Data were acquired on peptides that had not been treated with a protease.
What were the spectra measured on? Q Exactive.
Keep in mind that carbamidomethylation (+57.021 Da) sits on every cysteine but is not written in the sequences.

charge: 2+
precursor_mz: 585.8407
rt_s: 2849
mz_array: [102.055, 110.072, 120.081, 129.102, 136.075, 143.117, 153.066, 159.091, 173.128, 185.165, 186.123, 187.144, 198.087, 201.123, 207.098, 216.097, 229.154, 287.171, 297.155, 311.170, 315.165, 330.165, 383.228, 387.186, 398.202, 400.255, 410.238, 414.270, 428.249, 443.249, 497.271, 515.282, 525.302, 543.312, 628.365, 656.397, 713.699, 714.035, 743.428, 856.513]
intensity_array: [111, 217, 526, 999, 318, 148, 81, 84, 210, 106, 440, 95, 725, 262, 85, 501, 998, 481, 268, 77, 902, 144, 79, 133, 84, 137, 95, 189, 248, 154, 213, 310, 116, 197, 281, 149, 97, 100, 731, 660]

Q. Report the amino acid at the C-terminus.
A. L/I, leucine or isoleucine.

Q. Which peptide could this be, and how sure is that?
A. GSAVISLEGKPL, high, 99%

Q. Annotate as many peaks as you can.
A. 102.055 [Imm-E], 173.128 [internal IS-CO], 186.123 [internal GK], 198.087 [b3-H2O], 201.123 [internal IS], 216.097 [b3], 229.154 [y2], 287.171 [a4], 297.155 [b4-H2O], 315.165 [b4], 330.165 [internal SLE], 387.186 [internal SLEG], 400.255 [a5], 410.238 [b5-H2O], 414.270 [y4], 428.249 [b5], 443.249 [internal ISLE], 497.271 [b6-H2O], 515.282 [b6], 525.302 [y5-H2O], 543.312 [y5], 628.365 [b7], 656.397 [y6], 743.428 [y7], 856.513 [y8]

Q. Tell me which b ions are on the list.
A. b3, b4, b5, b6 and b7.